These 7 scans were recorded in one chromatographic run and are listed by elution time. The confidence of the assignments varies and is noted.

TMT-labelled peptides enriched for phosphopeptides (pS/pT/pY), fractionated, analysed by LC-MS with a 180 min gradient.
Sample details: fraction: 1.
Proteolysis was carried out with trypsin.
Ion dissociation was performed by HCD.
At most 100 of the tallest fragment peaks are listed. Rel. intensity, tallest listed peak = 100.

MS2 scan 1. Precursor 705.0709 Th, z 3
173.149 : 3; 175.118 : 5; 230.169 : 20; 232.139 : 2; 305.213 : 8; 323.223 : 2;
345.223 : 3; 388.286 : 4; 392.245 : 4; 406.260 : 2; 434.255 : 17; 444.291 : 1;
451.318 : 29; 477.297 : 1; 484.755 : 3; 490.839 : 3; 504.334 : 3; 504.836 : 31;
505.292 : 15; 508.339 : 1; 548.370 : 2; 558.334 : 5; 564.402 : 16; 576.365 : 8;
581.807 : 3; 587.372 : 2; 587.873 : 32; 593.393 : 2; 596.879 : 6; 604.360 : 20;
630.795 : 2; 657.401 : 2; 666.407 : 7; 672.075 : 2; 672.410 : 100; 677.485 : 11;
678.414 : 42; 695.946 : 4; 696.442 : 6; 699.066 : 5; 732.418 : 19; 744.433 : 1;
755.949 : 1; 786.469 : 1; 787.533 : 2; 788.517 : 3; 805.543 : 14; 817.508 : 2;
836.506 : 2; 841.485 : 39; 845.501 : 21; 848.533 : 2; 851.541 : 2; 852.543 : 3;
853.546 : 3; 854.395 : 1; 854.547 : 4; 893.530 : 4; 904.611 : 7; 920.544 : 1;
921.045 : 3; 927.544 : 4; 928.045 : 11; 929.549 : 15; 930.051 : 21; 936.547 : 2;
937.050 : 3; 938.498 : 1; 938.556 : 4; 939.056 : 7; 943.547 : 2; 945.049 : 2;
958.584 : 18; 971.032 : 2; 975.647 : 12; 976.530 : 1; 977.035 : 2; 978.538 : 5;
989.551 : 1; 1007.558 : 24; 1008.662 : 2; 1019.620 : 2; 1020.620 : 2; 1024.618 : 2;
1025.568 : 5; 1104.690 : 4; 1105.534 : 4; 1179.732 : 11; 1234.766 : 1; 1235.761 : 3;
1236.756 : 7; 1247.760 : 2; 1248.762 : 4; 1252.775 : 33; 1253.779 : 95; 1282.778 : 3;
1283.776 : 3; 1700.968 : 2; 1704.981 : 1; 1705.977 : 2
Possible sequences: {"(tmtpro)-SLAK(tmtpro)PS(ph)PSVNVLGR": "99%"}
Neutral mass: 2112.191 Da
Peak assignments: 175.118: y1, 232.139: y2, 345.223: y3, 444.291: y4, 558.334: y5, 657.401: y6, 744.433: y7, 841.485: y8, 1105.534: y10, 392.245: b1, 576.365: b3, 1008.662: b4, 504.836: b4^2, 1007.558: y10-98, 755.949: y12-98^2, 587.873: b6-98^2, 786.469: b10-98^2, 548.370: a3, 672.410: parent-98^3, 699.066: parent-18^3, 305.213: intact tag

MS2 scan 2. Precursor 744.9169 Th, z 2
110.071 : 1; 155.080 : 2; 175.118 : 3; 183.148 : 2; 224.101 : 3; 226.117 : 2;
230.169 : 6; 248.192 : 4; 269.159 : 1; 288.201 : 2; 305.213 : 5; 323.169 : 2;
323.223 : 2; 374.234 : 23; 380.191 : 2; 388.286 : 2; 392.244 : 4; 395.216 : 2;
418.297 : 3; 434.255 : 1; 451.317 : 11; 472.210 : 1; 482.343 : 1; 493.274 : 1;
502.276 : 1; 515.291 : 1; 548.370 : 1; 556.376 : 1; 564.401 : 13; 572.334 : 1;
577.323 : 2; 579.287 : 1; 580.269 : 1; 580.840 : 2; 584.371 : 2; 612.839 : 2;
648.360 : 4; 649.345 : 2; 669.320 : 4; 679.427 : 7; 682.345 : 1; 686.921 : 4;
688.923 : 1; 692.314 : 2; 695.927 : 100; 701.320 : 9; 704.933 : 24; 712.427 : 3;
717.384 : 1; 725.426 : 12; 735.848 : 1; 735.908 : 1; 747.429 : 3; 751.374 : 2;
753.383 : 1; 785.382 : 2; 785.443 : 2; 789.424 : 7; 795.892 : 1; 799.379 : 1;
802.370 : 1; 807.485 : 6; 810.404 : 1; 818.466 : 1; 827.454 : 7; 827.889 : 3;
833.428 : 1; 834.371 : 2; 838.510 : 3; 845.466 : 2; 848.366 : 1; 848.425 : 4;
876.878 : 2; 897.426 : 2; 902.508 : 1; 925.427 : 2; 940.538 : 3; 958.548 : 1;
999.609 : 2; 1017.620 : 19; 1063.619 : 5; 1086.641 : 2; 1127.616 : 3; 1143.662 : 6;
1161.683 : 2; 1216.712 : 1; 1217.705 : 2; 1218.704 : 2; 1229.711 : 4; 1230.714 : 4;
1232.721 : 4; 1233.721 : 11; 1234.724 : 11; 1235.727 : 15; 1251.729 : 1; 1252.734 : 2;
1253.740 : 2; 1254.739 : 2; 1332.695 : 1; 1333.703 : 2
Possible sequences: {"(tmtpro)-S(ph)PLQDLK(tmtpro)": "98%"}
Neutral mass: 1487.819 Da
Peak assignments: 451.317: y1, 564.401: y2, 679.427: y3, 807.485: y4, 1017.620: y6, 472.210: b1, 682.345: b3, 810.404: b4, 925.427: b5, 999.609: y6-18, 584.371: b3-98, 712.427: b4-98, 827.454: b5-98, 940.538: b6-98, 695.927: parent-98^2, 735.908: parent-18^2, 305.213: intact tag

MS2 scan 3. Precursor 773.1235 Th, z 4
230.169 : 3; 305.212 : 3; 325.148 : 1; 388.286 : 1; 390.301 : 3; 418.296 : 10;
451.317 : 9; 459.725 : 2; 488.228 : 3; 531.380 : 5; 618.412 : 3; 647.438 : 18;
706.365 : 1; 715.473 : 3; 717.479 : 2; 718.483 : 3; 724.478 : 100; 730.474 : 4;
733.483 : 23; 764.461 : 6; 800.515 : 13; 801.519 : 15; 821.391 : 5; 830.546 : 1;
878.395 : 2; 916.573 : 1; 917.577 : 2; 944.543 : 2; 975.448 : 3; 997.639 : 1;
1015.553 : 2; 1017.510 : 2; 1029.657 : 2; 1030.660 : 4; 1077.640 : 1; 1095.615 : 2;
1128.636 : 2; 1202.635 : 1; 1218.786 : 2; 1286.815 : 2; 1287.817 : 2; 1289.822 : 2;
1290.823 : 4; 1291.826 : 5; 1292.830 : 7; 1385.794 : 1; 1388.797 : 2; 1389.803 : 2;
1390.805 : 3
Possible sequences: {"(tmtpro)-AGSGEDPVLAPSGTPPPS(ph)IPPDETFGGR": "30%", "(tmtpro)-AGSGEDPVLAPSGT(ph)PPPSIPPDETFGGR": "25%", "(tmtpro)-AGSGEDPVLAPS(ph)GTPPPSIPPDETFGGR": "5%"}
The doubt is over which residue is modified.
Neutral mass: 3088.465 Da
Peak assignments (first sequence): 878.395: y8, 975.448: y9, 488.228: y9^2, 706.365: b5, 821.391: b6, 1017.510: b8, 325.148: y6-17^2, 305.212: intact tag

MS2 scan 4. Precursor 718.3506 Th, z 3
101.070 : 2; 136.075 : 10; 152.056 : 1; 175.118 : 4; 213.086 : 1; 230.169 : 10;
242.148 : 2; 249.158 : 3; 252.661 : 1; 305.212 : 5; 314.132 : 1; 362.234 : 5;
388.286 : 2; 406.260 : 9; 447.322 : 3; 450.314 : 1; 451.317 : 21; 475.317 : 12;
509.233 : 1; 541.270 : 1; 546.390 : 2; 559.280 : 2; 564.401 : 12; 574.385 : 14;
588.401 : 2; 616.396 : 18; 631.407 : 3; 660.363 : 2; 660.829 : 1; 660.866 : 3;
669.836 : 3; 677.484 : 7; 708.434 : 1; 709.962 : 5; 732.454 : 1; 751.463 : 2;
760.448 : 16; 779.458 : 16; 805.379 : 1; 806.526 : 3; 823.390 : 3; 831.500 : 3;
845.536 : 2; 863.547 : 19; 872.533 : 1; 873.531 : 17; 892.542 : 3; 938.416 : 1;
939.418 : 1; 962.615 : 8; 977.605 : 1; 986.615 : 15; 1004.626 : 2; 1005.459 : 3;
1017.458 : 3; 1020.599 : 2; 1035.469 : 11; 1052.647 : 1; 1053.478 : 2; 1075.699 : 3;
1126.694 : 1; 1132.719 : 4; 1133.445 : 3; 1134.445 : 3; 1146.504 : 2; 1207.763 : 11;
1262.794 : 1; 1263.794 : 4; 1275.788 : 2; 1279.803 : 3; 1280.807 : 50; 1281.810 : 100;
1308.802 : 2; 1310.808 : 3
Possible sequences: {"(tmtpro)-TPIYLQPDTYS(ph)SLDR": "50%", "(tmtpro)-TPIYLQPDTYSS(ph)LDR": "40%", "(tmtpro)-TPIYLQPDT(ph)YSSLDR": "10%"}
The doubt is over which residue is modified.
Neutral mass: 2152.030 Da
Peak assignments (first sequence): 175.118: y1, 1133.445: y9, 406.260: b1, 616.396: b3, 779.458: b4, 892.542: b5, 1020.599: b6, 559.280: y5-98, 823.390: y7-98, 938.416: y8-98, 1035.469: y9-98, 475.317: a2, 588.401: a3, 751.463: a4, 101.070: imm. Q, 136.075: imm. Y, 305.212: intact tag, 939.418: y8-98 iso1, 1134.445: y9 iso1

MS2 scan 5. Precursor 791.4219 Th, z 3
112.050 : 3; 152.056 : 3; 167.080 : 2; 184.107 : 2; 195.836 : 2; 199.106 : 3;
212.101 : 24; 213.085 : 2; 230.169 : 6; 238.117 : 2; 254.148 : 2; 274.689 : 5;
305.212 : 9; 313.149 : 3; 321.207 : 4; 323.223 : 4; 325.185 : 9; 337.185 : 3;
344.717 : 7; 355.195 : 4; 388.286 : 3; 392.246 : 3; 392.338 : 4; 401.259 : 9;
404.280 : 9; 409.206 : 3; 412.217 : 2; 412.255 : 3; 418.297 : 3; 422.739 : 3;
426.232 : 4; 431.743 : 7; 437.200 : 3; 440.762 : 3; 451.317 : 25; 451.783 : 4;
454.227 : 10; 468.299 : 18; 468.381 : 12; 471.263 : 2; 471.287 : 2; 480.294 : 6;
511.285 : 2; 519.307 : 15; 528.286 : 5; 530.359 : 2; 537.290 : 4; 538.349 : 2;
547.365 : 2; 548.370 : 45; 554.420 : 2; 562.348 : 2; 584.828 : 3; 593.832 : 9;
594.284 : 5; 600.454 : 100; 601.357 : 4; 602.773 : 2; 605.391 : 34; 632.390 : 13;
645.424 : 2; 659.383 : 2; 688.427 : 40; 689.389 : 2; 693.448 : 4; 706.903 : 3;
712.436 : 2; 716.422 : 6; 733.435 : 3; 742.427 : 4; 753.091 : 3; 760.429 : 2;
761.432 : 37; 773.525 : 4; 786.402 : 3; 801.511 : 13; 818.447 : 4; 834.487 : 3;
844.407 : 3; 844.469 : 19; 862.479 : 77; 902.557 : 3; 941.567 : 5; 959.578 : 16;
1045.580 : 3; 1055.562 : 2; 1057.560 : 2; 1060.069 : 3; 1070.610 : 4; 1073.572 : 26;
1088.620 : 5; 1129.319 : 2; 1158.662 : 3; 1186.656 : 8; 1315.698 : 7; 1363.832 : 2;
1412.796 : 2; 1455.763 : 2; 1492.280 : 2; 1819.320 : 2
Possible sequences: {"(tmtpro)-VDIETPNLEGTLT(ph)GPK(tmtpro)": "99%"}
Neutral mass: 2371.244 Da
Peak assignments: 451.317: y1, 548.370: y2, 274.689: y2^2, 605.391: y3, 786.402: y4, 1057.560: y7, 404.280: b1, 519.307: b2, 632.390: b3, 761.432: b4, 862.479: b5, 1073.572: b7, 1186.656: b8, 1315.698: b9, 530.359: y2-18, 688.427: y4-98, 344.717: y4-98^2, 801.511: y5-98, 401.259: y5-98^2, 902.557: y6-98, 451.783: y6-98^2, 959.578: y7-98, 480.294: y7-98^2, 1088.620: y8-98, 601.357: y9-98^2, 1412.796: y11-98, 706.903: y11-98^2, 844.469: b5-18, 1055.562: b7-18, 1455.763: b11-18, 733.435: a4, 834.487: a5, 1045.580: a7, 1158.662: a8, 184.107: int. PN-28, 199.106: int. TP, 212.101: int. PN, 313.149: int. TPN, 325.185: int. PNL, 426.232: int. TPNL, 454.227: int. PNLE, 305.212: intact tag

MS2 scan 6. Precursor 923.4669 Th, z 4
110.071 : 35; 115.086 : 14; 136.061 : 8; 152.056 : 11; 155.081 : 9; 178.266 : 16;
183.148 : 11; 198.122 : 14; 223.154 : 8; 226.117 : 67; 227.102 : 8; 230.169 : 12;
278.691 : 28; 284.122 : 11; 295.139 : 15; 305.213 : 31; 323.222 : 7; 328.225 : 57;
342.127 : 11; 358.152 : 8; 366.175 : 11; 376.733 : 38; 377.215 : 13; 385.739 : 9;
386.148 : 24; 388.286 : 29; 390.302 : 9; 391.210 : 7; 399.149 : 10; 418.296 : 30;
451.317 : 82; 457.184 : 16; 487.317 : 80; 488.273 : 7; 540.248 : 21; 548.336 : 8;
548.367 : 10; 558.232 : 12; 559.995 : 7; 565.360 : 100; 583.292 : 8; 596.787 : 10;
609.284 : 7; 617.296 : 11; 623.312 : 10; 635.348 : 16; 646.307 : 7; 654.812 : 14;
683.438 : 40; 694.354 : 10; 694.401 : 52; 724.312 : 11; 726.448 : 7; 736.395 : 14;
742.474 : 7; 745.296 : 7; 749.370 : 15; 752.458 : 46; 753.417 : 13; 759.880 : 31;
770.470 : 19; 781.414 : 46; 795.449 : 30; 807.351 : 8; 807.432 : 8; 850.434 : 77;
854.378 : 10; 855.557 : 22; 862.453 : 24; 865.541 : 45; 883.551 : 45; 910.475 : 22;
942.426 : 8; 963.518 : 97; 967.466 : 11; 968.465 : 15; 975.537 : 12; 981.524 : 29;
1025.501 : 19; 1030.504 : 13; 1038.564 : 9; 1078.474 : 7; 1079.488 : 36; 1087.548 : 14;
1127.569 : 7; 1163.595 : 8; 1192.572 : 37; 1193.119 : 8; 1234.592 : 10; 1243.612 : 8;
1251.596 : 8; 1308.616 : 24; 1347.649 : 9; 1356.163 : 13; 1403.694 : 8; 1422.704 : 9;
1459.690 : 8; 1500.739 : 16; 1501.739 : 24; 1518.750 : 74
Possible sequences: {"(tmtpro)-IS(ph)PVSLPQC(cam)ATGEVVHIPIGPEDDTENK(tmtpro)": "99%"}
Neutral mass: 3689.838 Da
Peak assignments: 451.317: y1, 565.360: y2, 694.401: y3, 795.449: y4, 910.475: y5, 1025.501: y6, 1251.596: y8, 1308.616: y9, 654.812: y9^2, 1518.750: y11, 759.880: y11^2, 1127.569: y18^2, 418.296: b1, 781.414: b4, 981.524: b6, 1030.504: b16^2, 548.336: y2-17, 617.296: y8-18^2, 1403.694: y10-18, 1500.739: y11-18, 487.317: b2-98, 683.438: b4-98, 770.470: b5-98, 850.434: b5-18, 883.551: b6-98, 963.518: b6-18, 390.302: a1, 753.417: a4, 155.081: int. GP, 198.122: int. PQ-28, 226.117: int. PQ, 227.102: int. PE, 284.122: int. GPE, 342.127: int. PED, 386.148: int. PQC(cam), 399.149: int. GPED, 457.184: int. PQC(cam)A, 558.232: int. PQC(cam)AT, 609.284: int. PIGPED, 110.071: imm. H, 305.213: intact tag, 1501.739: y11-18 iso1

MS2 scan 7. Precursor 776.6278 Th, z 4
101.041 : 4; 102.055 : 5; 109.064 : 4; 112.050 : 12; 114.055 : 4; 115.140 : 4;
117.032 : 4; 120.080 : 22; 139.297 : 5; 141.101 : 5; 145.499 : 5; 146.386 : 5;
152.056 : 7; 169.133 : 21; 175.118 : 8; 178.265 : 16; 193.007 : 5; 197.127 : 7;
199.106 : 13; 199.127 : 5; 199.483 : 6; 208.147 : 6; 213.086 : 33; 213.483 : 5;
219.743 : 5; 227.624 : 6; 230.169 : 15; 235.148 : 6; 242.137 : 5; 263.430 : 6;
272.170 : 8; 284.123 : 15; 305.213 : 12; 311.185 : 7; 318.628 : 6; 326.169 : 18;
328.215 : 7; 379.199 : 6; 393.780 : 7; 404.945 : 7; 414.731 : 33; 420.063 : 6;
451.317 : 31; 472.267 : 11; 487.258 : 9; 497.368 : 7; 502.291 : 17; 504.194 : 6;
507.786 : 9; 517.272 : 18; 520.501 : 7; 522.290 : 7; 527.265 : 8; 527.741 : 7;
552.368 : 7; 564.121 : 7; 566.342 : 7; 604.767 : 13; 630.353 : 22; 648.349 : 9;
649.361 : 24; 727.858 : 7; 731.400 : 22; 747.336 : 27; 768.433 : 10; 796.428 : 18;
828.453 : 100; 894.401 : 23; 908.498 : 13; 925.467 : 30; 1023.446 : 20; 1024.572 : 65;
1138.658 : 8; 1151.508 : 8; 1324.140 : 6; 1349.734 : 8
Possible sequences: {"(tmtpro)-S(ph)QFFEQGSSDSVAPDLPVPTLSAPSR": "85%"}
Neutral mass: 3102.482 Da
Peak assignments: 175.118: y1, 517.272: y5, 630.353: y6, 731.400: y7, 828.453: y8, 414.731: y8^2, 1024.572: y10, 1349.734: y13, 747.336: b3, 894.401: b4, 1023.446: b5, 1151.508: b6, 502.291: b2-98, 649.361: b3-98, 796.428: b4-98, 925.467: b5-98, 169.133: int. PV-28, 197.127: int. PV, 199.106: int. PT, 213.086: int. PD, 284.123: int. APD, 326.169: int. PDL, 522.290: int. PDLPV, 102.055: imm. E, 120.080: imm. F, 305.213: intact tag